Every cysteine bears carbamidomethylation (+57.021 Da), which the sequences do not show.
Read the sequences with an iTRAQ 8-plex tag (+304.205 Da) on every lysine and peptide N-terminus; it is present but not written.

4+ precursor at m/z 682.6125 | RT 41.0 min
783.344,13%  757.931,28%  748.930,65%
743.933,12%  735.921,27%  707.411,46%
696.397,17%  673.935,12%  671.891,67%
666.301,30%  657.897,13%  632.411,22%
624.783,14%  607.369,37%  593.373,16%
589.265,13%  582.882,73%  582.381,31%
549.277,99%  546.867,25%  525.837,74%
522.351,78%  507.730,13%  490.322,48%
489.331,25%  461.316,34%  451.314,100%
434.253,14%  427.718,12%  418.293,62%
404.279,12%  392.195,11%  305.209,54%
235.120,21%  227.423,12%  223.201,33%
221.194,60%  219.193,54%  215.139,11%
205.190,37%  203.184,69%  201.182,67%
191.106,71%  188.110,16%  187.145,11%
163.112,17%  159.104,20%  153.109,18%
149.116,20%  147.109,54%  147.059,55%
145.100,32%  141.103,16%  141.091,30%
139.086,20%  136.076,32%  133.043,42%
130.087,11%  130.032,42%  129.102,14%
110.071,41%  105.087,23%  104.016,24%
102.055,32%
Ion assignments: 102.055 imm E | 133.043 imm C(cam) | 136.076 imm Y | 305.209 tag ion | 418.293 b1 | 451.314 y1 | 461.316 b3++ | 489.331 b2 | 522.351 y2 | 525.837 b4++ | 607.369 b5++ | 671.891 b6++ | 707.411 b7++ | 748.930 b8-H2O++ | 757.931 b8++
Call: LAKEYEATLEECCAK
P(correct): 0.99
Modifications: only the fixed ones | Monoisotopic mass: 2726.4387 Da | Intensity explained: 35% | Backbone bonds with an ion: 10 of 14 | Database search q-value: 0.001 | Stretches of unproven order: L9-C13

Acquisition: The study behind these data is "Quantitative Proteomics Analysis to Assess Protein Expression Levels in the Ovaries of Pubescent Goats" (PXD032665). Species: Capra hircus. Experimental condition: strain: Anhui white goat; material: ovary; itraq mix: prepubertal and pubertal ovaries. Digestion protease: trypsin. Mass spectrometer: Q Exactive HF.